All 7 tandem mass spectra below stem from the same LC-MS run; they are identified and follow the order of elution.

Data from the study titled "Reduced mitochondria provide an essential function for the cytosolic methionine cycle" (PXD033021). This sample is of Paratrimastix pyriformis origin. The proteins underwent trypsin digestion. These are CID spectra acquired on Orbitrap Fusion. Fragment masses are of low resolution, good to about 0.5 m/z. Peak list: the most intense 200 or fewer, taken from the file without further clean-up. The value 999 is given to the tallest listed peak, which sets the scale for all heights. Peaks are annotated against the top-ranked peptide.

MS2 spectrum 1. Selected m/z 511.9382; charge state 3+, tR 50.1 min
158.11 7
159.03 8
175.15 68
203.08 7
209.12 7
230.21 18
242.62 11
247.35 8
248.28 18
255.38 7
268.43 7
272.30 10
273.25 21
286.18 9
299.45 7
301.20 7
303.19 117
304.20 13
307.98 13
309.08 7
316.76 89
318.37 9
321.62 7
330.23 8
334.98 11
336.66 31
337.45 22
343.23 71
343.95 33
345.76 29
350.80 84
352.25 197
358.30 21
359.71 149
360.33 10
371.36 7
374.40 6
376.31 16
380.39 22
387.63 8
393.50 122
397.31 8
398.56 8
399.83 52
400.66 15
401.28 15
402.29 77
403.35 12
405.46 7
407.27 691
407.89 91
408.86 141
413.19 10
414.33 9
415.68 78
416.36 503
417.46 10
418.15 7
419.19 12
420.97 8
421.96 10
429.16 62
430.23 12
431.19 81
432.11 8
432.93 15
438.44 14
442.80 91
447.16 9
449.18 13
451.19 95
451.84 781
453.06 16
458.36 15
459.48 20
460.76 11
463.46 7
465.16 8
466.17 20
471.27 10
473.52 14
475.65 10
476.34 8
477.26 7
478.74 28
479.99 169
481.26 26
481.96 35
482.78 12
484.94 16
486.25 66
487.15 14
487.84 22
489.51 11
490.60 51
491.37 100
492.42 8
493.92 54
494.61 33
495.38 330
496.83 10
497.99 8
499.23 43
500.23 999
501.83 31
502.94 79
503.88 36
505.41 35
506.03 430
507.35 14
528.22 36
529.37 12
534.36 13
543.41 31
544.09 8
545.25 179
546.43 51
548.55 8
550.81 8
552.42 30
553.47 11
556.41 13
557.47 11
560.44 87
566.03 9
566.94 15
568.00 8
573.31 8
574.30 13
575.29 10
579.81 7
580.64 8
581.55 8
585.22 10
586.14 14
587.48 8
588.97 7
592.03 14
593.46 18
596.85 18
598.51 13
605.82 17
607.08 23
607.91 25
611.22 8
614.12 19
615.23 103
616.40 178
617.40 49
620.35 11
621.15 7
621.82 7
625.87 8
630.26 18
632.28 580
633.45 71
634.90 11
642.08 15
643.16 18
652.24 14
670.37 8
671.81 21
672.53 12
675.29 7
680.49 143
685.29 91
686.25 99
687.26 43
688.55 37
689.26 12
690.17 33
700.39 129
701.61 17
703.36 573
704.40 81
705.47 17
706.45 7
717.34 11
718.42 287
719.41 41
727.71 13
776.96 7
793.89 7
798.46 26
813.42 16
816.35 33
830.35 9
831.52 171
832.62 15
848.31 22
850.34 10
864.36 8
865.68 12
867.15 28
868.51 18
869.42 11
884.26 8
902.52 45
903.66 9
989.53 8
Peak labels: 175.15 [y1 +R], 303.19 [y2 +Q], 431.19 [y3 +Q], 545.25 [y4 +N], 632.28 [y5 +S], 316.76 [y5++], 703.36 [y6 +A], 352.25 [y6++], 816.35 [y7 +I], 408.86 [y7++], 487.84 [y9++ +GT], 358.30 [b1 +(+229.16)-Q], 560.44 [b3 +AM], 718.42 [b5 +GT], 359.71 [b5++], 831.52 [b6 +I], 416.36 [b6++], 902.52 [b7 +A], 451.84 [b7++], 495.38 [b8++ +S], 552.42 [b9++ +N], 616.40 [b10++ +Q], 680.49 [b11++ +Q], 528.22 [y4-NH3], 615.23 [y5-NH3], 798.46 [y7-H2O], 700.39 [b5-H2O], 407.27 [b6-H2O++], 442.80 [b7-H2O++], 506.03 [precursor-H2O+++], 432.11 [y3 isotope], 529.37 [y4-NH3 isotope], 546.43 [y4 isotope], 633.45 [y5 isotope], 704.40 [y6 isotope], 719.41 [b5 isotope], 832.62 [b6 isotope], 903.66 [b7 isotope]
Suggested sequence: (+229.16)-QAMGTIASNQQR
Confidence: 99%
Also possible: -
Theoretical neutral mass: 1532.7932 Da
Precursor error: -0.3 ppm

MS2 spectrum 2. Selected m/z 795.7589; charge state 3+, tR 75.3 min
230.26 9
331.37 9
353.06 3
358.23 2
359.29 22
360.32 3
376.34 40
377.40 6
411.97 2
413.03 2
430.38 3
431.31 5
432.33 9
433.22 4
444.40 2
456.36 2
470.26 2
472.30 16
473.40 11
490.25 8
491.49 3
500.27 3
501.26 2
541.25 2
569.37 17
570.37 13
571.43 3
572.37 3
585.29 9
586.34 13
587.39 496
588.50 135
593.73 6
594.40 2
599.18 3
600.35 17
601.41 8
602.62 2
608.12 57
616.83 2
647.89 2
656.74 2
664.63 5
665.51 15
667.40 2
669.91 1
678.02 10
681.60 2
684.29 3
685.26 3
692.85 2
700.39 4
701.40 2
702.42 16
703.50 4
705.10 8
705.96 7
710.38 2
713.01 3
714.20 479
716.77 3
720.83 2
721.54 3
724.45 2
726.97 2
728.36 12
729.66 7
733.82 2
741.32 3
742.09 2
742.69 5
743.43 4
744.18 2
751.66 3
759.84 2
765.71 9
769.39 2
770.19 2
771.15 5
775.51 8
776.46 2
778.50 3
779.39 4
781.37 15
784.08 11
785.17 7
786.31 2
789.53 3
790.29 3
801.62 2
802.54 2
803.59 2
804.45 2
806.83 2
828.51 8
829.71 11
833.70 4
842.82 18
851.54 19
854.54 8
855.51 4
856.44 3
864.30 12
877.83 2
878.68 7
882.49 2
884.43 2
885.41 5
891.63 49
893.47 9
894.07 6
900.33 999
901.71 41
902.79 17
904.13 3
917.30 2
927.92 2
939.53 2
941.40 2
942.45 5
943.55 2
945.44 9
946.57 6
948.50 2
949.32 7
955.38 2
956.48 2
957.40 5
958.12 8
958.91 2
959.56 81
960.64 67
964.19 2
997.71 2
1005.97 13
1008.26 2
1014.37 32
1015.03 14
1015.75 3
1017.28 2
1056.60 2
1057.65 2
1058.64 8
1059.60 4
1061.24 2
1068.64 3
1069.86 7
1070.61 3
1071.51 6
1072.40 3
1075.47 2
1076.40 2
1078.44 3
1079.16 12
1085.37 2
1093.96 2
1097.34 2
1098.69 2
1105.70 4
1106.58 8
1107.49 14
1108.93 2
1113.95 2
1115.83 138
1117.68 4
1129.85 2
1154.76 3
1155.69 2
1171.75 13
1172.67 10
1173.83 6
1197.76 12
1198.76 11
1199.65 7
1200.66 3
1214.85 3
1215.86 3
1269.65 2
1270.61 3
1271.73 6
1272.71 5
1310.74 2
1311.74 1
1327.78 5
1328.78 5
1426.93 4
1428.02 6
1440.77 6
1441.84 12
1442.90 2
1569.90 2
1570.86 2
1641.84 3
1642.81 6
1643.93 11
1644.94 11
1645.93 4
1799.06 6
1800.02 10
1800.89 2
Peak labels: 376.34 [y1 +K(+229.16)], 587.39 [y3 +PN], 959.56 [y7], 1014.37 [y16++], 608.12 [b8++], 714.20 [b10++ +PD], 900.33 [b14++], 377.40 [y1 isotope], 588.50 [y3 isotope]
Suggested sequence: (+229.16)-ELQQGC(+57.02)LRPDGTVDPNK(+229.16)
Confidence: 99%
Also possible: -
Theoretical neutral mass: 2384.2524 Da
Precursor error: +1.0 ppm

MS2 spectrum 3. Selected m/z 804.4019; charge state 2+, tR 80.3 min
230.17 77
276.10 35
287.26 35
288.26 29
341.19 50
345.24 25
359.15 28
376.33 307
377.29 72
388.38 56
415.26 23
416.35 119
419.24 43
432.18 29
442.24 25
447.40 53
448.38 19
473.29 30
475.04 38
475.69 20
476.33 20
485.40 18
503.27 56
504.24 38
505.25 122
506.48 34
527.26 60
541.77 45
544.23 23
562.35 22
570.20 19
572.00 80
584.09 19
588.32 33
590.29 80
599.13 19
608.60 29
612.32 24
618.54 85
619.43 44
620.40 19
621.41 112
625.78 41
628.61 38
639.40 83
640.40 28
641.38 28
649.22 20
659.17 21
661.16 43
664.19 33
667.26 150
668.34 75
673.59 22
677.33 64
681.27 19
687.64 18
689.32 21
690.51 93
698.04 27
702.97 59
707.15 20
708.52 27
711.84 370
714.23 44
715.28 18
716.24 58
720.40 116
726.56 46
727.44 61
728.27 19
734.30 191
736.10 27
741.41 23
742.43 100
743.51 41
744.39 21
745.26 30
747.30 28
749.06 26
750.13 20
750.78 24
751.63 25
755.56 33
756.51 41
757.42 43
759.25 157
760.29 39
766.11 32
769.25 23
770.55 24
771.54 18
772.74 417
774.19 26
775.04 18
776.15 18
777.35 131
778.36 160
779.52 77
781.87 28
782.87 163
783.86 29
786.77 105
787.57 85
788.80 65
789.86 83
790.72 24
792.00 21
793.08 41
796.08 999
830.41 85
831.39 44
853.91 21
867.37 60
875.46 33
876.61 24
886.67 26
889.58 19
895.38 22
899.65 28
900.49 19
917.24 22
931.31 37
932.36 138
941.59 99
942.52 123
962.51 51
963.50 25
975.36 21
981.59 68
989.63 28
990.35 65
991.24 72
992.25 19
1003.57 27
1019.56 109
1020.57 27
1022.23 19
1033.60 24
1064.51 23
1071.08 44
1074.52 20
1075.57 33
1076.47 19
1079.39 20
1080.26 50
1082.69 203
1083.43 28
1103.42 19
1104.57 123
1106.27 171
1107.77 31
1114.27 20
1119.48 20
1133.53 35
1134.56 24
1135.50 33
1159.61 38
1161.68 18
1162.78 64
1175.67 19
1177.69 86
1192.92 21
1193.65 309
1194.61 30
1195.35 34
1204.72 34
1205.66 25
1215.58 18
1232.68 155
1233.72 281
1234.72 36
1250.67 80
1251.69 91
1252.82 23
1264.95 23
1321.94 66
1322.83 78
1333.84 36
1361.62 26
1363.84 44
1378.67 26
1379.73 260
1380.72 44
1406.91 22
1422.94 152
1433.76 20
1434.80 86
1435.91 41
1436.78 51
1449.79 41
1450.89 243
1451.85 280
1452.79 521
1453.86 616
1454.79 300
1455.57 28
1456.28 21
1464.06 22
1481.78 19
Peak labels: 376.33 [y1 +K(+229.16)], 505.25 [y2 +E], 618.54 [y3 +L], 778.36 [y4 +C(+57.02)], 941.59 [y5 +Y], 1104.57 [y6 +Y], 287.26 [b1 +(+229.16)-G], 667.26 [b4 +C(+57.02)GY], 830.41 [b5 +Y], 990.35 [b6 +C(+57.02)], 1232.68 [b8 +LE], 419.24 [a2], 476.33 [a3], 377.29 [y1 isotope], 619.43 [y3 isotope], 668.34 [b4 isotope], 779.52 [y4 isotope], 831.39 [b5 isotope]
Suggested sequence: (+229.16)-GC(+57.02)GYYC(+57.02)LEK(+229.16)
Confidence: 99%
Also possible: -
Theoretical neutral mass: 1606.7889 Da
Precursor error: +0.2 ppm

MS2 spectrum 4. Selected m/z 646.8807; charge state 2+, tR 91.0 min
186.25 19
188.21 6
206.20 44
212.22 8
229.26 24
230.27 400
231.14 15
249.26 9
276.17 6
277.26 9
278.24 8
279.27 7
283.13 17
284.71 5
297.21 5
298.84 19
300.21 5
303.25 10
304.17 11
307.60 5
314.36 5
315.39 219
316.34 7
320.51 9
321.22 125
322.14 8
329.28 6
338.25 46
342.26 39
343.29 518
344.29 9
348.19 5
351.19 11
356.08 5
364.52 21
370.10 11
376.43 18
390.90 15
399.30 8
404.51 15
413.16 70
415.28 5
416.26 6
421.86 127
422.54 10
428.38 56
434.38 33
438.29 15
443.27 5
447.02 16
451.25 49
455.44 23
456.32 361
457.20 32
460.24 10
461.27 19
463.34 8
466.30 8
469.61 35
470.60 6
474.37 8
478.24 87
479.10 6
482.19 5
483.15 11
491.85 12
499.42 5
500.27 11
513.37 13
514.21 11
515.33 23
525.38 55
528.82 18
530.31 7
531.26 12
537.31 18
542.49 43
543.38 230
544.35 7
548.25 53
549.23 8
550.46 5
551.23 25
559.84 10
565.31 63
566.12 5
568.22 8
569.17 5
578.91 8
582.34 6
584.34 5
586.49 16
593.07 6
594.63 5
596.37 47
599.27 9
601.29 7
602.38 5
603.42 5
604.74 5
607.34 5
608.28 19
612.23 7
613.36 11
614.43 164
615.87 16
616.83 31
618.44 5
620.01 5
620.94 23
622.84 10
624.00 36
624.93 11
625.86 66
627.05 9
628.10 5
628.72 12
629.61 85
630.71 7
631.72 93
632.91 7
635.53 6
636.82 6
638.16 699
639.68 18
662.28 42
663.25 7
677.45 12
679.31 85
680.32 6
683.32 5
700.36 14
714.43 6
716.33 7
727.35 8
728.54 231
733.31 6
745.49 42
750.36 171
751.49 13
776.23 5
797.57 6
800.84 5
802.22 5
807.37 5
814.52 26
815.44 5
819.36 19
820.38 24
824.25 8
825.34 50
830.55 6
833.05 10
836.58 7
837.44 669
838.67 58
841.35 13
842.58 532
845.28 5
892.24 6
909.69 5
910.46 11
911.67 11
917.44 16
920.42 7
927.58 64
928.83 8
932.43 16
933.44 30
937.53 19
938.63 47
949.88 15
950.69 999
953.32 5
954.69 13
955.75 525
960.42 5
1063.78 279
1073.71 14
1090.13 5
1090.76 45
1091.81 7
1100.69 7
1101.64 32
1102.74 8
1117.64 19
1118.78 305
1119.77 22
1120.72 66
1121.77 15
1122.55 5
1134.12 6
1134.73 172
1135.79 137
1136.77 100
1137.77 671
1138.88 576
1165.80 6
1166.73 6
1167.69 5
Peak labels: 338.25 [y2 +YR], 451.25 [y3 +L], 565.31 [y4 +N], 679.31 [y5 +N], 750.36 [y6 +A], 837.44 [y7 +S], 950.69 [y8 +L], 343.29 [b1 +(+229.16)-L], 456.32 [b2 +L], 543.38 [b3 +S], 614.43 [b4 +A], 728.54 [b5 +N], 842.58 [b6 +N], 955.75 [b7 +L], 1118.78 [b8 +Y], 321.22 [y2-NH3], 434.38 [y3-NH3], 548.25 [y4-NH3], 662.28 [y5-NH3], 820.38 [y7-NH3], 933.44 [y8-NH3], 525.38 [b3-H2O], 596.37 [b4-H2O], 938.63 [b7-NH3], 1101.64 [b8-NH3], 315.39 [a1], 428.38 [a2], 515.33 [a3], 814.52 [a6], 927.58 [a7], 1090.76 [a8], 638.16 [precursor-H2O++], 457.20 [b2 isotope], 544.35 [b3 isotope], 549.23 [y4-NH3 isotope], 566.12 [y4 isotope], 663.25 [y5-NH3 isotope], 680.32 [y5 isotope], 751.49 [y6 isotope], 1102.74 [b8-NH3 isotope], 1119.77 [b8 isotope]
Suggested sequence: (+229.16)-LLSANNLYR
Confidence: 99%
Also possible: -
Theoretical neutral mass: 1291.7451 Da
Precursor error: +1.3 ppm

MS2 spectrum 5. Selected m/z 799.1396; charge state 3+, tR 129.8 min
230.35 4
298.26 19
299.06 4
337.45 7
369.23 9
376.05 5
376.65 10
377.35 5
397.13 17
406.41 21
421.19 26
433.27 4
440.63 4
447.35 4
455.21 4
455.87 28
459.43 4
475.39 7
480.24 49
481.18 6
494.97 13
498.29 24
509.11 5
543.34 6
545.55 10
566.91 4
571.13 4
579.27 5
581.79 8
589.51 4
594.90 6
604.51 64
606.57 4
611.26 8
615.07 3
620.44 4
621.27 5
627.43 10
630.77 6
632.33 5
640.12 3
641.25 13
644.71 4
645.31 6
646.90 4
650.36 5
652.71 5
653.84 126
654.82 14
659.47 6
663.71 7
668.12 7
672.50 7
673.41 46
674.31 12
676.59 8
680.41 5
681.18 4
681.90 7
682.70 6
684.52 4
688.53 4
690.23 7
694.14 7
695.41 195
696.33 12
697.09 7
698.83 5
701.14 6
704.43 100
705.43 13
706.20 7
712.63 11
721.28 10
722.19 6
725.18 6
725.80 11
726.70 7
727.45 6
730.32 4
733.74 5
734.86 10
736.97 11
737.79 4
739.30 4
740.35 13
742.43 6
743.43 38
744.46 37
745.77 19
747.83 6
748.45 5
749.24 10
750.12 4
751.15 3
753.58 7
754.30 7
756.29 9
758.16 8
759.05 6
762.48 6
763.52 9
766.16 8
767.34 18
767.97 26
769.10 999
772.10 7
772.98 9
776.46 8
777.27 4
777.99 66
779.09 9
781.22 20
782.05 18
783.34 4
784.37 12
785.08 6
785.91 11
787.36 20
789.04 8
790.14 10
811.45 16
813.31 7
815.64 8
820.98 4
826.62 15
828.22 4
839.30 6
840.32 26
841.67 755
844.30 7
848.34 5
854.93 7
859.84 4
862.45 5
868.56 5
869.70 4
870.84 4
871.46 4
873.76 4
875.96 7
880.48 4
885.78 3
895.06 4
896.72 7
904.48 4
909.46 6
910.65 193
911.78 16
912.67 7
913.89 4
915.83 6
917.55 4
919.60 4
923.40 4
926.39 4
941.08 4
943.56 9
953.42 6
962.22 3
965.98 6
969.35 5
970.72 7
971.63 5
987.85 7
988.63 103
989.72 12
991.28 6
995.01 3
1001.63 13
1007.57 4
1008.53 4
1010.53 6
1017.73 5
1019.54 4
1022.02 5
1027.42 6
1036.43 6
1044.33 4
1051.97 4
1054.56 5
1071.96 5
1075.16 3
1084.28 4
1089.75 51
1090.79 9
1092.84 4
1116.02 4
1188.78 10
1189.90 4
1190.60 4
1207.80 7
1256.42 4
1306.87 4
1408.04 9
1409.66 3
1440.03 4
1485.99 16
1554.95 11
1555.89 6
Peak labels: 673.41 [y4], 841.67 [y6 +PA], 421.19 [y6++], 988.63 [y7 +F], 1089.75 [y8 +T], 743.43 [y12++], 406.41 [b7++], 455.87 [b8++ +V], 604.51 [b11++ +PEA], 653.84 [b12++ +V], 704.43 [b13++ +T], 777.99 [b14++ +F], 769.10 [b14-H2O++], 910.65 [b8 or b17++], 674.31 [y4 isotope], 989.72 [y7 isotope], 1090.79 [y8 isotope]
Suggested sequence: (+229.16)-TPAAAVAVPEAVTFPAPTVK(+229.16)
Confidence: 90%
Also possible: -
Theoretical neutral mass: 2394.3928 Da
Precursor error: +1.7 ppm

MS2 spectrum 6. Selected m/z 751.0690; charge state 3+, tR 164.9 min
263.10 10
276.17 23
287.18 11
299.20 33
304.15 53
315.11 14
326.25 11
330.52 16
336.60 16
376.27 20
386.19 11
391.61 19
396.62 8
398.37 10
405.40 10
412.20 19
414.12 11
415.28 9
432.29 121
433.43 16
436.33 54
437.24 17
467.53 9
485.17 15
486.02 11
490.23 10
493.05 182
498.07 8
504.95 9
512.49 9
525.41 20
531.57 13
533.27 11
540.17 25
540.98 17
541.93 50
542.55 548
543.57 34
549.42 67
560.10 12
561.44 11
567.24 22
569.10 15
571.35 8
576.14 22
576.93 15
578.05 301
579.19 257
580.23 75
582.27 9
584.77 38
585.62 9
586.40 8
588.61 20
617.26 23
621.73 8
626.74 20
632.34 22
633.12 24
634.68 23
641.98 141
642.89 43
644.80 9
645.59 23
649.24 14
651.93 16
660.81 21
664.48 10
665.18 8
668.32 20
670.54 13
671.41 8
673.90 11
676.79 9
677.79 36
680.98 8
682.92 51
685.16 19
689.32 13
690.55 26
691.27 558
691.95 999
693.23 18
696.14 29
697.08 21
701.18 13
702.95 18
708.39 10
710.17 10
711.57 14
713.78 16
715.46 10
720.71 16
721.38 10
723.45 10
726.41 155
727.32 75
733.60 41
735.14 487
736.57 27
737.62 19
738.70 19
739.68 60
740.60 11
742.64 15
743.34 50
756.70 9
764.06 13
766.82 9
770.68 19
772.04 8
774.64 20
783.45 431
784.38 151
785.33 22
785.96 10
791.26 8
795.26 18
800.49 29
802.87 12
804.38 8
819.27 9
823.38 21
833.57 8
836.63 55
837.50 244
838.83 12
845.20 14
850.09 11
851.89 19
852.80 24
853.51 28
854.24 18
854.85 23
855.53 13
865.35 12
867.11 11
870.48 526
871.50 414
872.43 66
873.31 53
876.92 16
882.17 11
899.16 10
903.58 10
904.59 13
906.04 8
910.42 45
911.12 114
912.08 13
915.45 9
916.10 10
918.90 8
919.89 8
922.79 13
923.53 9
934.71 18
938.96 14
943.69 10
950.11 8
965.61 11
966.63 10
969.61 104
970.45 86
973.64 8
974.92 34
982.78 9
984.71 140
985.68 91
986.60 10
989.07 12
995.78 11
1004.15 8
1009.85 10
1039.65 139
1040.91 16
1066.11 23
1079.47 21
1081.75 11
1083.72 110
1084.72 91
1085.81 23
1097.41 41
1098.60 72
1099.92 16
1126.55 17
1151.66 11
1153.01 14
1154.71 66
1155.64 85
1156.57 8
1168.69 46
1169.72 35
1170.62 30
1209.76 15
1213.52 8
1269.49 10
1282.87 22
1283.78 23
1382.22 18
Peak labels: 304.15 [y2 +ER], 432.29 [y3 +Q], 726.41 [y5 +FF], 783.45 [y6 +G], 870.48 [y7 +S], 969.61 [y8 +V], 549.42 [y9++ +Q], 1168.69 [y10 +A], 584.77 [y10++], 800.49 [b6], 984.71 [b8 +AL], 493.05 [b8++], 1083.72 [b9 +V], 542.55 [b9++], 1154.71 [b10 +A], 578.05 [b10++], 1282.87 [b11 +Q], 641.98 [b11++], 735.14 [b13++ +VS], 691.27 [y12++ or b12++], 433.43 [y3 isotope], 727.32 [y5 isotope], 784.38 [y6 isotope], 985.68 [b8 isotope], 1084.72 [b9 isotope], 1169.72 [y10 isotope]
Suggested sequence: (+229.16)-VELDGGALVAQVSGFFQER
Confidence: 99%
Also possible: -
Theoretical neutral mass: 2250.1847 Da
Precursor error: +0.2 ppm

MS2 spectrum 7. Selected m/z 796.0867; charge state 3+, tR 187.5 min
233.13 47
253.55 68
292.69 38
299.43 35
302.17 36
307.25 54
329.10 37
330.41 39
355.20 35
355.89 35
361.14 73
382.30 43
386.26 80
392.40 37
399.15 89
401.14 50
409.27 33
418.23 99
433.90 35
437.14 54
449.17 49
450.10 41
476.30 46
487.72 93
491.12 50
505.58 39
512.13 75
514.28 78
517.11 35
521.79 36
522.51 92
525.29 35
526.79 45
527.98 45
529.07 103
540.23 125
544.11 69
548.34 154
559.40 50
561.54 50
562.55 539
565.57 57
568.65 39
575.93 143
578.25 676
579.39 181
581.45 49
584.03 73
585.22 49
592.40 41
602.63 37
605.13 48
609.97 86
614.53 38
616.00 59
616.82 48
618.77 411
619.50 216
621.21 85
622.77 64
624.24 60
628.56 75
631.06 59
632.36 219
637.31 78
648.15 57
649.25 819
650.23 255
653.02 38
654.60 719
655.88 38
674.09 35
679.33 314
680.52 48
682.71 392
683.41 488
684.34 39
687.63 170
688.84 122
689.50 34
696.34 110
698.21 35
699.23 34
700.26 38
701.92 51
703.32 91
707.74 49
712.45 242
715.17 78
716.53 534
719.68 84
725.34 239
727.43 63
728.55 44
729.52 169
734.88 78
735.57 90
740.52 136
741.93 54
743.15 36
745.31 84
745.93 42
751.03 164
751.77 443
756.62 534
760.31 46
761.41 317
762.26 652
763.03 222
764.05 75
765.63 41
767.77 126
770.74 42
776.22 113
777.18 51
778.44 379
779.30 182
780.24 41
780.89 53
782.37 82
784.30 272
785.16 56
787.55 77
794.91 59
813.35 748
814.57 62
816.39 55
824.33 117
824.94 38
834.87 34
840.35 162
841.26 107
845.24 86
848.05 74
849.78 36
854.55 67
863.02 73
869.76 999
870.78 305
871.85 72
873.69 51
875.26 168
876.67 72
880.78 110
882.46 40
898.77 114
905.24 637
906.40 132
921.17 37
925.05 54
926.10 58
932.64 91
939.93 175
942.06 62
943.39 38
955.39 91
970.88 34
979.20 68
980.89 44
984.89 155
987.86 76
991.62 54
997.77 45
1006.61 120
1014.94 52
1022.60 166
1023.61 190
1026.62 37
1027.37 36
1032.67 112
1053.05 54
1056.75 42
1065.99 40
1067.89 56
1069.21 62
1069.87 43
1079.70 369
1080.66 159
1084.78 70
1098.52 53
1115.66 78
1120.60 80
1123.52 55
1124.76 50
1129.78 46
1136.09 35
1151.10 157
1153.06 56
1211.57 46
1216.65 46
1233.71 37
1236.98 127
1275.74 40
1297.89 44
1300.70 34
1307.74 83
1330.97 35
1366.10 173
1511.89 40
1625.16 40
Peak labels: 418.23 [y3 +QDR], 578.25 [y4 +C(+57.02)], 649.25 [y5 +A], 762.26 [y6 +L], 875.26 [y7 +I], 1022.60 [y8 +F], 1079.70 [y9 +G], 540.23 [y9++], 575.93 [y10++ +A], 632.36 [y11++ +L], 840.35 [b5], 1123.52 [b8 +PDA], 618.77 [b9++ +L], 1307.74 [b10 +A], 654.60 [b10++], 682.71 [b11++ +G], 1511.89 [b12 +F], 756.62 [b12++], 813.35 [b13++ +I], 869.76 [b14++ +L], 905.24 [b15++ +A], 984.89 [b16++ +C(+57.02)], 745.31 [y6-NH3], 716.53 [y13-H2O++], 609.97 [b9-H2O++], 725.34 [b4 or y13++], 579.39 [y4 isotope], 650.23 [y5 isotope], 841.26 [b5 isotope], 1080.66 [y9 isotope]
Suggested sequence: (+229.16)-VPWIDPDALAGFILAC(+57.02)QDR
Confidence: 99%
Also possible: -
Theoretical neutral mass: 2385.2354 Da
Precursor error: +1.2 ppm